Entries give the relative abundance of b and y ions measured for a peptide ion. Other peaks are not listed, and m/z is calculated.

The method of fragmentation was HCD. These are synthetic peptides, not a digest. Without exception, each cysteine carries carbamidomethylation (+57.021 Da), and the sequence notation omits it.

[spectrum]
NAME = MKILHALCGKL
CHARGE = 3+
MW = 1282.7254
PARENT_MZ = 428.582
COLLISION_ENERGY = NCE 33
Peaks
132.1019(629) <y1>
260.1427(250) <b2>
260.1969(370) <y2>
295.6702(60) <y5²⁺>
312.1885(190) <b5²⁺>
317.2183(390) <y3>
373.2268(220) <b3>
399.7182(999) <y7²⁺>
456.2602(460) <y8²⁺>
477.2490(999) <y4>
486.3109(120) <b4>
512.8022(280) <y9²⁺>
576.8497(500) <y10²⁺>
590.3331(599) <y5>
623.3698(170) <b5>
661.3702(939) <y6>
694.4069(180) <b6>
798.4291(959) <y7>
807.4910(70) <b7>
911.5131(559) <y8>
1024.5972(80) <y9>

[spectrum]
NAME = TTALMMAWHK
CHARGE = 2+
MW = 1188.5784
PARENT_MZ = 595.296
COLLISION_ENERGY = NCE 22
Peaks
147.1128(300) <y1>
203.1026(529) <b2>
274.1397(390) <b3>
387.2238(230) <b4>
470.2510(360) <y3>
494.2488(989) <y8²⁺>
518.2643(100) <b5>
541.2881(639) <y4>
544.7726(460) <y9²⁺>
672.3286(659) <y5>
803.3691(999) <y6>
916.4532(619) <y7>
987.4903(999) <y8>
1043.4801(310) <b9>

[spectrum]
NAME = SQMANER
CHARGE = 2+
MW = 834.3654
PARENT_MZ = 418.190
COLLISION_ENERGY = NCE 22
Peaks
175.1190(30) <y1>
216.0979(509) <b2>
310.6447(10) <y5²⁺>
347.1384(40) <b3>
374.6740(30) <y6²⁺>
418.2045(839) <y3>
489.2416(280) <y4>
620.2820(999) <y5>

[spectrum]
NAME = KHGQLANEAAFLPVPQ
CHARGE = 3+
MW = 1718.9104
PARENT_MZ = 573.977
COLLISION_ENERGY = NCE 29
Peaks
147.0764(120) <y1>
244.1292(999) <y2>
439.7276(20) <b8²⁺>
440.2504(30) <y4>
475.2462(40) <b9²⁺>
510.7647(130) <b10²⁺>
584.2989(240) <b11²⁺>
635.3624(10) <b6>
640.8409(230) <b12²⁺>
689.3673(140) <b13²⁺>
738.9016(60) <b14²⁺>
949.4850(10) <b9>
1020.5221(40) <b10>
1167.5906(60) <b11>
1280.6746(60) <b12>

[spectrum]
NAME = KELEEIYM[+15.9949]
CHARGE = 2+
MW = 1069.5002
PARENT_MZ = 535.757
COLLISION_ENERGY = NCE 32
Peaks
166.0532(999) <y1>
258.1448(60) <b2>
329.1166(649) <y2>
371.2289(70) <b3>
442.2006(20) <y3>
500.2715(70) <b4>
629.3141(210) <b5>
742.3981(320) <b6>
905.4615(160) <b7>

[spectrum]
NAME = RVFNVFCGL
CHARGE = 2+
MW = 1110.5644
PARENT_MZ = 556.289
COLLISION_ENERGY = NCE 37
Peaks
132.1019(310) <y1>
189.1234(330) <y2>
256.1768(50) <b2>
259.1477(30) <b4²⁺>
349.1540(230) <y3>
403.2452(90) <b3>
517.2881(709) <b4>
616.3566(999) <b5>
763.4250(539) <b6>
923.4556(130) <b7>
980.4771(140) <b8>

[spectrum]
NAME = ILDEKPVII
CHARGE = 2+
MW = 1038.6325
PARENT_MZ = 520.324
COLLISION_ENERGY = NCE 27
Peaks
132.1019(569) <y1>
227.1754(440) <b2>
245.1860(490) <y2>
342.2024(50) <b3>
398.2342(60) <b7²⁺>
441.3072(250) <y4>
463.7815(20) <y8²⁺>
471.2449(50) <b4>
569.4021(70) <y5>
599.3399(50) <b5>
696.3926(20) <b6>
698.4447(130) <y6>
813.4716(999) <y7>
908.5452(200) <b8>
926.5557(300) <y8>